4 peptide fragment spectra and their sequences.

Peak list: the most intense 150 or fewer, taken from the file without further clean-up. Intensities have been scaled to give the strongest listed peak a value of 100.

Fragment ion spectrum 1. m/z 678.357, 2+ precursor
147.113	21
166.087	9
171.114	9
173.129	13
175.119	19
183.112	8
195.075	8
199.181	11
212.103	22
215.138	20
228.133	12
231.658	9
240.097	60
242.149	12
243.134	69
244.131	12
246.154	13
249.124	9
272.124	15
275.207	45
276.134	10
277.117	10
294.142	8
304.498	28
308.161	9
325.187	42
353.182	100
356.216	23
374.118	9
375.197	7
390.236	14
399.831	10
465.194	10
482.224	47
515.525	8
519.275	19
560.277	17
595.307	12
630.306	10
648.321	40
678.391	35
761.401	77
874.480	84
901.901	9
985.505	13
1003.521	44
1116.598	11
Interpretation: (-17.03)-QQLELLEEDKK
Conf.: 99%
PTMs: cyclisation to pyroglutamate on the N-terminus
Formula: C59H98N14O22
Calculated monoisotopic mass: 1354.6980 Da
Protein match: Shootin-1 (SHTN1, A0MZ66)
Measured neutral mass: 1354.699 Da
Explained peaks: 147.113 -> y1 | 275.207 -> y2 | 390.236 -> y3 | 519.275 -> y4 | 648.321 -> y5 | 761.401 -> y6 | 874.480 -> y7 | 1003.521 -> y8 | 1116.598 -> y9 | 240.097 -> b2 | 353.182 -> b3 | 482.224 -> b4 | 595.307 -> b5 | 630.306 -> y5-H2O | 985.505 -> y8-H2O | 465.194 -> b4-NH3 | 212.103 -> a2 | 325.187 -> a3 | 215.138 -> internal-LE-CO | 242.149 -> internal-QL | 243.134 -> internal-LE | 356.216 -> internal-LEL | 374.118 -> internal-EED

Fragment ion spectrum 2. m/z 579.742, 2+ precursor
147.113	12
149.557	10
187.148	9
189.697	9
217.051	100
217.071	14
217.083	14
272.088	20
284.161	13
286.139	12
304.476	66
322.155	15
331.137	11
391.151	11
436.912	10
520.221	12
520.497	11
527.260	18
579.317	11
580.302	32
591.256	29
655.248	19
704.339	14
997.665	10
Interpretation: SSDTLAM(+15.99)DM(+15.99)R
Conf.: 90%
PTMs: oxidation on M7 and oxidation on M9
Formula: C43H75N13O20S2
Calculated monoisotopic mass: 1157.4693 Da
Protein match: Protein PRRC2B (PRRC2B, Q5JSZ5)
Measured neutral mass: 1157.469 Da
Explained peaks: 322.155 -> y2 | 655.248 -> y5 | 391.151 -> b4 | 520.221 -> y4-CH4SO | 591.256 -> y5-CH4SO | 704.339 -> y6-CH4SO | 272.088 -> b3-H2O

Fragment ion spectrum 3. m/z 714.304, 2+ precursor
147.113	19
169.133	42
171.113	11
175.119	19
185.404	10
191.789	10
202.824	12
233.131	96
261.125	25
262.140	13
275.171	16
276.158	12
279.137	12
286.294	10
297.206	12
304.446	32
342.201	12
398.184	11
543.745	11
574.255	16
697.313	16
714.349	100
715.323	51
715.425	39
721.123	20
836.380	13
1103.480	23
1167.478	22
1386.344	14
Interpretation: M(+15.99)LDTDGNEM(+15.99)IEK
Conf.: 90%
PTMs: oxidation on M1 and oxidation on M9
Formula: C56H94N14O25S2
Calculated monoisotopic mass: 1426.5956 Da
Protein match: Calcium uptake protein 2, mitochondrial (MICU2, Q8IYU8)
Measured neutral mass: 1426.593 Da
Explained peaks: 147.113 -> y1 | 276.158 -> y2 | 836.380 -> y7 | 1167.478 -> y10 | 261.125 -> b2 | 1103.480 -> y10-CH4SO | 233.131 -> a2

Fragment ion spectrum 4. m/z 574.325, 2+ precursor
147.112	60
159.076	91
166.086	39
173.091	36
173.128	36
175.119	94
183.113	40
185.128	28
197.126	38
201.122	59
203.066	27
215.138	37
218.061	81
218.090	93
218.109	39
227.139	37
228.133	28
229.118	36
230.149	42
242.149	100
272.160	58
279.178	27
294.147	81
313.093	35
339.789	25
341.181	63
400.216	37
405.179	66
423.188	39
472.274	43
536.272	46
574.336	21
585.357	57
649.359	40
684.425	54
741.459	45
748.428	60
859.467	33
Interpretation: SALQVLIEM(+15.99)K
Conf.: 99%
PTMs: oxidation on M9
Formula: C50H90N12O16S
Calculated monoisotopic mass: 1146.6318 Da
Protein match: Pentatricopeptide repeat-containing protein 2, mitochondrial (PTCD2, Q8WV60)
Measured neutral mass: 1146.635 Da
Explained peaks: 147.112 -> y1 | 294.147 -> y2 | 423.188 -> y3 | 536.272 -> y4 | 649.359 -> y5 | 748.428 -> y6 | 159.076 -> b2 | 272.160 -> b3 | 400.216 -> b4 | 230.149 -> y2-CH4SO | 405.179 -> y3-H2O | 472.274 -> y4-CH4SO | 585.357 -> y5-CH4SO | 684.425 -> y6-CH4SO | 859.467 -> y7-NH3

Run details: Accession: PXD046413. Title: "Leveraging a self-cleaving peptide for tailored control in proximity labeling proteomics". This one is from Homo sapiens. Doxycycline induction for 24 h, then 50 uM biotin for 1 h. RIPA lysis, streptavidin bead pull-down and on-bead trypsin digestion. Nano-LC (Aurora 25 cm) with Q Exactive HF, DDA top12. Peptides were produced with trypsin as the protease. Acquisition instrument: Q Exactive HF. The peak lists were processed by MaxQuant, which moves fragments of known charge to their 1+ m/z.